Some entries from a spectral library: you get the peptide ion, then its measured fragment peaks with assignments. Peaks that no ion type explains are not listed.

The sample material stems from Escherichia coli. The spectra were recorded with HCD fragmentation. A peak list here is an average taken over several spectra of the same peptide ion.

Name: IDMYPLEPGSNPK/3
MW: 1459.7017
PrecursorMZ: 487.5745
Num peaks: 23
183.149 14 PL-CO internal
201.124 8 a2
211.144 14 PL internal
226.155 6 y2-H2O
229.118 14 b2
244.166 22 y2
247.074 4 DM internal
300.161 61 y6++
341.186 5 y3-NH3
358.208 4 y3
360.159 22 b3
410.138 5 DMY internal
445.239 5 y4
495.227 13 a4
502.262 32 y5
523.223 16 b4
581.306 6 y6-H2O
582.290 4 y6-NH3
592.281 8 a5
599.315 100 y6
620.275 16 b5
710.347 10 y7-H2O
728.358 8 y7
How sure: confident